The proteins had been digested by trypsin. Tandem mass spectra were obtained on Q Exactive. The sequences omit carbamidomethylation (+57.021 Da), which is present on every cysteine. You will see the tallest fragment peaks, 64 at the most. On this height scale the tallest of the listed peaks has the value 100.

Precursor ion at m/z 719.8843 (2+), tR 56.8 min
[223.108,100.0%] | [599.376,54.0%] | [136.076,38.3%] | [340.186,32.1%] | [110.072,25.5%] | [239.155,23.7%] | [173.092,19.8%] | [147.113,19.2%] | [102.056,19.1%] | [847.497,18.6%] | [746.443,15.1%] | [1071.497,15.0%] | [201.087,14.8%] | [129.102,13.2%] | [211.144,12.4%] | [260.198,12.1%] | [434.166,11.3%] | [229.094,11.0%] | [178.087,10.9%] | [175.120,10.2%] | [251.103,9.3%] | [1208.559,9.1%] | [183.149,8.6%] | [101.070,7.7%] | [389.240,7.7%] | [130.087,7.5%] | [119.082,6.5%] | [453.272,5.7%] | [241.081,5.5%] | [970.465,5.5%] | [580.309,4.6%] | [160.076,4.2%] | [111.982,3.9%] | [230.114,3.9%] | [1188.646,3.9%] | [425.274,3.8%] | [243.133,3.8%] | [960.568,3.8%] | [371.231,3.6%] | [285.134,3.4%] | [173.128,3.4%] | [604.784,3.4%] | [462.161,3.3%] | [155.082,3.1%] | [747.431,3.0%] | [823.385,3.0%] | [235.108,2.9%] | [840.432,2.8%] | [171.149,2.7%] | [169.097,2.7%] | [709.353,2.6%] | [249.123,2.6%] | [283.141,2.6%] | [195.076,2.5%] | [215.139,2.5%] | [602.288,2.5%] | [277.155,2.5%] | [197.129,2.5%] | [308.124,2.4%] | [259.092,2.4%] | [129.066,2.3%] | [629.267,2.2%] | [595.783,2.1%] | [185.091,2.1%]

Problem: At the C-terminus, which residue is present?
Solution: K (lysine).

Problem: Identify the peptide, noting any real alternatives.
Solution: SYGGNLTFPLEIK (0.99)

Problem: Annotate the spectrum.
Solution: y1 147.113; y2 260.198; y3 389.240; y5 599.376; y6 746.443; y7 847.497; y8 960.568; b2 251.103; b3 308.124; y1-H2O 129.102; y1-NH3 130.087; y3-H2O 371.231; b5-NH3 462.161; a2 223.108; int(PL-CO) 183.149; int(LT-H2O) 197.129; int(PL) 211.144; int(LT) 215.139; int(GGN) 229.094; int(LE) 243.133; int(TF) 249.123; int(PLE) 340.186; int(PLEI) 453.272; imm E 102.056; imm Y 136.076

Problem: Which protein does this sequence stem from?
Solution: 76K protein (TPE_0631, S5ZKQ0, Treponema pedis), residues 374 to 386.

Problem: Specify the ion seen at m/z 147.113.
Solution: That peak, m/z 147.113, is y1: the last residue (K), charge 1+.

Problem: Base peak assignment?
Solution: It is a2 at m/z 223.108: the first 2 residues (SY), charge 1+, minus CO.